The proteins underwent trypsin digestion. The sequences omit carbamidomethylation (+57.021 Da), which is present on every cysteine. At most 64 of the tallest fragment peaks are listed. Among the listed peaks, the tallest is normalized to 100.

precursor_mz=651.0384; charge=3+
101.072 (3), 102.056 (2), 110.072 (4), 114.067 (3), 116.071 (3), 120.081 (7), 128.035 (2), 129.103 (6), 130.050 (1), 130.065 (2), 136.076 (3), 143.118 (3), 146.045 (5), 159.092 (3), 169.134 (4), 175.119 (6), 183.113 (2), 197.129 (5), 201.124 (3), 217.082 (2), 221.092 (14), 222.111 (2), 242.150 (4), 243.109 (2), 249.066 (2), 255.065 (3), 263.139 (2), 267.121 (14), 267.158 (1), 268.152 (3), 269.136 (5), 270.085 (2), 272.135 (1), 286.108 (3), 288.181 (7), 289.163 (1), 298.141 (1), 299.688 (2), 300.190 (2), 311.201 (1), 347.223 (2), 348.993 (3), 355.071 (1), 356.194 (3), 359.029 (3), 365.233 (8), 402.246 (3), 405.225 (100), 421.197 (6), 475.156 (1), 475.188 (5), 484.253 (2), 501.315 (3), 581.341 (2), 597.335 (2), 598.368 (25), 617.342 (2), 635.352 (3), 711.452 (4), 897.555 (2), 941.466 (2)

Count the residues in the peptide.
The peptide has 17 residues.

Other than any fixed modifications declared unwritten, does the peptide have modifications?
The answer is no.

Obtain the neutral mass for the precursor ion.
First m/z − 1.00728, then × 3: 1950.093 Da.

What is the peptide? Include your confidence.
IQNQLQTDLSVIPVINR (prob. 0.99)

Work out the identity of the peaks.
101.072 immonium Q, 175.119 y1, 242.150 b2, 272.135 y2-17, 289.163 y2, 299.688 y5^2, 356.194 b3, 402.246 y3, 484.253 b4, 501.315 y4, 581.341 y5-17, 597.335 b5, 598.368 y5, 711.452 y6, 897.555 y8, 941.466 b8

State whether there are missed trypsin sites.
None present.

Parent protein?
Aminopeptidase N (Anpep, P15684), residues 641 to 657.

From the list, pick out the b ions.
b2, b3, b4, b5 and b8.